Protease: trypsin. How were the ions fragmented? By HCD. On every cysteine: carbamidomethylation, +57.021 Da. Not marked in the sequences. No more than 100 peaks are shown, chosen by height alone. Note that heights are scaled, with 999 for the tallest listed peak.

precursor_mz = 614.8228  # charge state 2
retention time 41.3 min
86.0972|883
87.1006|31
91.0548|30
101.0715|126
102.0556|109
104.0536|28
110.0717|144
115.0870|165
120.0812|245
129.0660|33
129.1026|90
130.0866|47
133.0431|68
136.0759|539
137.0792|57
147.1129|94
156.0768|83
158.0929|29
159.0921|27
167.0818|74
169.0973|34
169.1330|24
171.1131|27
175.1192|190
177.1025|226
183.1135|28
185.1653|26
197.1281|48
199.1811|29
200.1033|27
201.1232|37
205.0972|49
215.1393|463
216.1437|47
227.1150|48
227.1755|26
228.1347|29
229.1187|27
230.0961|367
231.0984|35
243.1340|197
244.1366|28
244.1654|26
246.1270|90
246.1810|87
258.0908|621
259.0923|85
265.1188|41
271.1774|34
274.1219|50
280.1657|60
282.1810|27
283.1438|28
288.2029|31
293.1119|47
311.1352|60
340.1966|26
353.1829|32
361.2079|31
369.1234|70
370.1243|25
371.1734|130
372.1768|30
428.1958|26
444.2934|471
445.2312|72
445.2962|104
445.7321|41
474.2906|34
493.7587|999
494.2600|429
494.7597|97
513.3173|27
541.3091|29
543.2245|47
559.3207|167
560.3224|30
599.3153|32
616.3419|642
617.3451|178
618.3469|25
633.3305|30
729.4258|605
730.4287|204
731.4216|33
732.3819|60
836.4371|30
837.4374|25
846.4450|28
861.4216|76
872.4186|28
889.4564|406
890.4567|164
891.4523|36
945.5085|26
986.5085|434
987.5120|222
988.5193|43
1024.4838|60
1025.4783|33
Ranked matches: {"LEPCLGN[Deamidated]GVLR": "99%"}
Intensity explained: 66%
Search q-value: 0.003
Observed mass: 1227.631 Da
Matched peaks:
175.1192 y1
288.2029 y2
444.2934 y4
559.3207 y5
280.1657 y5^2
729.4258 y7
889.4564 y8
445.2312 y8^2
986.5085 y9
493.7587 y9^2
243.1340 b2
158.0929 y1-NH3
271.1774 y2-NH3
599.3153 y6-NH3
215.1393 a2
171.1131 LG internal
230.0961 PC-CO internal
246.1270 CL-CO internal
258.0908 PC internal
274.1219 CL internal
371.1734 PCL internal
428.1958 PCLG internal
543.2245 PCLGN[Deamidated] internal
86.0972 imm. L/I
102.0556 imm. E
133.0431 imm. C(cam)
87.1006 imm. L/I+i
216.1437 a2+i
231.0984 PC-CO internal+i
244.1366 b2+i
259.0923 PC internal+i
372.1768 PCL internal+i
445.2962 y4+i
445.7321 y8^2+i
494.2600 y9^2+i
494.7597 y9^2+2i
560.3224 y5+i
730.4287 y7+i
890.4567 y8+i
891.4523 y8+2i
987.5120 y9+i
988.5193 y9+2i